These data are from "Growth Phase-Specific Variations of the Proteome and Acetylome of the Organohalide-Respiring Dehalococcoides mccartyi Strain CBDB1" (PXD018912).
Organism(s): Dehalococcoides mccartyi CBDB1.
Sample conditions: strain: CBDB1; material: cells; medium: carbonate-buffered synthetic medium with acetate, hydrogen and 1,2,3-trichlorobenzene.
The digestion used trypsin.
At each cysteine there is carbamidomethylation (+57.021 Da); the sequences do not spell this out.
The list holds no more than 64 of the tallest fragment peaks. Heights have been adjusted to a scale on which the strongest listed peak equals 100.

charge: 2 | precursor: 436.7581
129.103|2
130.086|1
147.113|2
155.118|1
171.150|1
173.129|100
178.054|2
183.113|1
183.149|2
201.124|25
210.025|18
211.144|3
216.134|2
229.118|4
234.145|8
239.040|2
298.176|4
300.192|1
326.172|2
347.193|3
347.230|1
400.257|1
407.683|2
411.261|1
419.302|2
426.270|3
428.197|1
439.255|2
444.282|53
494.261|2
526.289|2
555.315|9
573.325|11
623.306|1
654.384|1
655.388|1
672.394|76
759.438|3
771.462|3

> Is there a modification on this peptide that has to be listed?
No modification to report.

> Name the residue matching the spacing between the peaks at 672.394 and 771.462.
The gap comes to 99.068. The residue that fits is valine (V), residue mass 99.068.

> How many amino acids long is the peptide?
Number of residues: 8.

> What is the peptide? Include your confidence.
TVVEPLSK (0.99)

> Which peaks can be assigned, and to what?
129.10 is y(1)-18, 130.09 is y(1)-17, 147.11 is y(1), 173.13 is a(2), 183.11 is b(2)-18, 183.15 is int(PL-28), 201.12 is b(2), 211.14 is int(PL), 216.13 is y(2)-18, 229.12 is int(VE), 234.15 is y(2), 298.18 is int(PLS), 300.19 is b(3), 326.17 is int(VEP), 347.23 is y(3), 426.27 is y(4)-18, 439.26 is int(VEPL), 444.28 is y(4), 526.29 is b(5), 555.32 is y(5)-18, 573.33 is y(5), 654.38 is y(6)-18, 672.39 is y(6), 771.46 is y(7)

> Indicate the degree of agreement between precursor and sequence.
Error in ppm: +0.2 (calculated m/z 436.7580).